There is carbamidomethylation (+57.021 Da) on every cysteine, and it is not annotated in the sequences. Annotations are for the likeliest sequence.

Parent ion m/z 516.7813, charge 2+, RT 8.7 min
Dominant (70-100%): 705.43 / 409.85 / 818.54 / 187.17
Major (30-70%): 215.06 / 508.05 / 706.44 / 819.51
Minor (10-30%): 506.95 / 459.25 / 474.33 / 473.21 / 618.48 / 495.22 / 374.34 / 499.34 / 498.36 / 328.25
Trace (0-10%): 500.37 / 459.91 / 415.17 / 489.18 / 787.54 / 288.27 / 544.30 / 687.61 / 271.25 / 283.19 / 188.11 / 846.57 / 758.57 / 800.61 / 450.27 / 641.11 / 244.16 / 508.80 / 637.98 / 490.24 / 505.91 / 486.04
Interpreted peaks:
y6: 705.43
y7^2: 409.85
y7: 818.54
a2: 187.17
b2: 215.06
precursor-18^2: 508.05
y6 isotope: 706.44
y7 isotope: 819.51
y8^2: 459.25
y5: 618.48
y3: 374.34
b3: 328.25
b4: 415.17
b5: 544.30
b7: 758.57
y7-18: 800.61
y8-18^2: 450.27
Top hit: DVLSEDVKK
Certainty: firm
Also possible: none found
Modifications: none
Monoisotopic mass: 1031.5499 Da
Precursor error: -1.8 ppm
Cleavages seen: 7 of 8
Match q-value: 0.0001
From protein: Uncharacterized protein (Tb07.13M20.300, Q57YB5)
Protein positions: 268-276
Observed mass: 1031.548 Da
Order not fixed by the main ion series: none

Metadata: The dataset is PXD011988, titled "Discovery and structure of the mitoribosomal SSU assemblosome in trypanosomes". Sample from Trypanosoma brucei brucei TREU927. Sample conditions: strain: TREU927; material: affinity-purified mitoribosomal small subunit assembly intermediate. Peptides were generated by digestion with trypsin. Instrument | LTQ Orbitrap Elite. MS2 resolution: low (0.5 m/z tolerance).